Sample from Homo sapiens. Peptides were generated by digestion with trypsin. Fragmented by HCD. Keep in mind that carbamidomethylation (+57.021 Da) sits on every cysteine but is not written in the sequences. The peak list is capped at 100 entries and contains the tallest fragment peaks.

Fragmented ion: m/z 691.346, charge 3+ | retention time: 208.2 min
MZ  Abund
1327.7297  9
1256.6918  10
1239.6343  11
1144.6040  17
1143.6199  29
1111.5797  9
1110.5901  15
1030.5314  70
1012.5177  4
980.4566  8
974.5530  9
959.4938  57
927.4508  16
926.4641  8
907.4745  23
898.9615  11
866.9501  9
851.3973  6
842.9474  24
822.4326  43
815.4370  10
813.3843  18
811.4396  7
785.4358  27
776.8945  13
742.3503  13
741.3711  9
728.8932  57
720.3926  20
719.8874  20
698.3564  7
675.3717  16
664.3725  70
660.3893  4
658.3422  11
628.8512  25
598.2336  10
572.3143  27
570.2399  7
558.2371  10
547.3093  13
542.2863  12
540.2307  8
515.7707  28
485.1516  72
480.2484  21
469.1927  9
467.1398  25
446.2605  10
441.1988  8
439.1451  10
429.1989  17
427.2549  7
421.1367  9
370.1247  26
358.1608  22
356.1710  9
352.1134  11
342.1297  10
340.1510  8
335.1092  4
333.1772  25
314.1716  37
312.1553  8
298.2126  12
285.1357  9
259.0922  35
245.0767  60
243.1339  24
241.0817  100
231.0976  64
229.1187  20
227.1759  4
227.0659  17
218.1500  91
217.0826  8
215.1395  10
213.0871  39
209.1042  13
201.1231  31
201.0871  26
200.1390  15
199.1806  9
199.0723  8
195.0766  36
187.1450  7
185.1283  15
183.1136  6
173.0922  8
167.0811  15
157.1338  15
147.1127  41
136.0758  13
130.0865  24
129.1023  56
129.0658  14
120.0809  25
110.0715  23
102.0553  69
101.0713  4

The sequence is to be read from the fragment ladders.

The precursor has m/z 691.346 and charge 3+, which gives a neutral mass of 2071.016 Da.

From the C-terminus, the y series, with water plus one proton (19.018) as its origin:
y1 147.1127: +128.0949 = K
y2 218.1500: +71.0373 = A
y3 333.1772: +115.0272 = D
y4 446.2605: +113.0833 = L/I
y5 547.3093: +101.0488 = T
y6 675.3717: +128.0624 = Q
y7 822.4326: +147.0609 = F
y8 959.4938: +137.0612 = H
y9 1030.5314: +71.0376 = A
y10 1143.6199: +113.0885 = L/I
y11 1256.6918: +113.0719 = L/I
y12 1327.7297: +71.0379 = A
From the last y ion to the intact peptide (MH+): 744.29 = residues left unassigned

Result: <gap 744.29>ALLAHFQTLDAK, incomplete where a mass is shown. Any L could be I.

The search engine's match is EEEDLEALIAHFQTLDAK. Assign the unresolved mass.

EEEDLE accounts for the 744.29 gap (calc. 744.281).
The peptide's calculated mass is 2071.011 Da.

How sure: 0.99
Annotated peaks:
y1 +K: 147.1127
y2 +A: 218.1500
y3 +D: 333.1772
y4 +L: 446.2605
y5 +T: 547.3093
y6 +Q: 675.3717
y7 +F: 822.4326
y8 +H: 959.4938
y8²⁺: 480.2484
y9 +A: 1030.5314
y9²⁺: 515.7707
y10 +I: 1143.6199
y10²⁺: 572.3143
y11 +L: 1256.6918
y11²⁺: 628.8512
y12 +A: 1327.7297
y12²⁺: 664.3725
y13²⁺ +E: 728.8932
y14²⁺ +L: 785.4358
y15²⁺ +D: 842.9474
y16²⁺ +E: 907.4745
b2 +EE: 259.0922
y1-H2O: 129.1023
y1-NH3: 130.0865
y2-H2O: 200.1390
y2-NH3: 201.1231
y6-NH3: 658.3422
y9-H2O: 1012.5177
y13-H2O²⁺: 719.8874
y16-NH3²⁺: 898.9615
b2-H2O: 241.0817
b3-H2O: 370.1247
b4-H2O: 485.1516
b5-H2O: 598.2336
a1: 102.0553
a2: 231.0976
internal AL-CO: 157.1338
internal EA-CO: 173.0922
internal AL: 185.1283
internal TL-CO: 187.1450
internal LI-CO: 199.1806
internal EA: 201.0871
internal AH: 209.1042
internal TL: 215.1395
internal ED-CO: 217.0826
internal ED-H2O: 227.0659
internal LI: 227.1759
internal DL: 229.1187
internal LE: 243.1339
internal ED: 245.0767
internal HF: 285.1357
internal ALI: 298.2126
internal LEA: 314.1716
internal EDL-H2O: 340.1510
internal AHF: 356.1710
internal EDL: 358.1608
internal LEAL: 427.2549
internal DLEA: 429.1989
Imm-Q: 101.0713
Imm-H: 110.0715
Imm-F: 120.0809
y13-H2O²⁺ M+1: 720.3926